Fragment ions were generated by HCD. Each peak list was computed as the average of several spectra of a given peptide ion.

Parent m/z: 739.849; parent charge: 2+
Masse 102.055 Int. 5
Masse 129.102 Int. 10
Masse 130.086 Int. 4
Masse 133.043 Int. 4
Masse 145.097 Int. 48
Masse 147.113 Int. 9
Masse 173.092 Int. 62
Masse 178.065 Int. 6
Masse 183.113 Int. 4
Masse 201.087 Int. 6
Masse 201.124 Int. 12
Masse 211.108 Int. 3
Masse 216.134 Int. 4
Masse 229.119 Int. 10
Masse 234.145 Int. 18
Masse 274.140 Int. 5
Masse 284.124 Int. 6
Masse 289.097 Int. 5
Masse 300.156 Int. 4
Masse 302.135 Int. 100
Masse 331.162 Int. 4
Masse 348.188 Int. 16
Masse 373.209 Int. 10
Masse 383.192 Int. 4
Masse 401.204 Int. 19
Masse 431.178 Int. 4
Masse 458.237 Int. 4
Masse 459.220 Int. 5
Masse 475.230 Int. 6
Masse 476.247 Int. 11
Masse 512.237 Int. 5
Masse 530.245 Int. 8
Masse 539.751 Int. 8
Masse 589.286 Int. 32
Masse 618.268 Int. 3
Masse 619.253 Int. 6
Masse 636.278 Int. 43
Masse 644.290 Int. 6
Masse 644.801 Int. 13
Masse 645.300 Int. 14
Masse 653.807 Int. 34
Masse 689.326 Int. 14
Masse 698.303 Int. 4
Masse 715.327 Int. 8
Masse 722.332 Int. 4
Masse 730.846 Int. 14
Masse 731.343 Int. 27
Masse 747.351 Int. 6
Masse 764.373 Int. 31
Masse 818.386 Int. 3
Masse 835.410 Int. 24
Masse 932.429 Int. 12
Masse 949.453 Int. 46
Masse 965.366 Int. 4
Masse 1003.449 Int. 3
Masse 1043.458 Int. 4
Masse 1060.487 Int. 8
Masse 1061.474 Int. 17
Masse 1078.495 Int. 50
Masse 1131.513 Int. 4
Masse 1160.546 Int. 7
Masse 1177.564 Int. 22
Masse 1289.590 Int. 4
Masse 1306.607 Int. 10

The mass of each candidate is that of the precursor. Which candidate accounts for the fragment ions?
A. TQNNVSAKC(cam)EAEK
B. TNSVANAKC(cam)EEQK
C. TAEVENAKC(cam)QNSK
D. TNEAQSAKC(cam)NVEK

The peptide is TAEVENAKC(cam)QNSK (C). b and y ions matched to peaks: 9 for A, 2 for B, 24 for C and 2 for D.

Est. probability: 0.99
Fragment assignments:
  147.113 y1
  234.145 y2
  348.188 y3
  476.247 y4
  636.278 y5
  764.373 y6
  835.410 y7
  949.453 y8
  475.230 y8^2
  1078.495 y9
  539.751 y9^2
  1177.564 y10
  589.286 y10^2
  1306.607 y11
  653.807 y11^2
  689.326 y12^2
  173.092 b2
  302.135 b3
  401.204 b4
  530.245 b5
  644.290 b6
  715.327 b7
  1003.449 b9
  1131.513 b10
  129.102 y1-18
  130.086 y1-17
  216.134 y2-18
  331.162 y3-17
  458.237 y4-18
  459.220 y4-17
  618.268 y5-18
  619.253 y5-17
  747.351 y6-17
  818.386 y7-17
  932.429 y8-17
  1060.487 y9-18
  1061.474 y9-17
  1160.546 y10-17
  1289.590 y11-17
  644.801 y11-18^2
  645.300 y11-17^2
  284.124 b3-18
  383.192 b4-18
  512.237 b5-18
  698.303 b7-17
  145.097 a2
  274.140 a3
  373.209 a4
  730.846 precursor-18^2
  731.343 precursor-17^2
  201.087 internal AE
  201.124 internal EV-28
  211.108 internal EV-18
  229.119 internal EV
  289.097 internal C(cam)Q
  300.156 internal AEV
  102.055 immonium E
  133.043 immonium C(cam)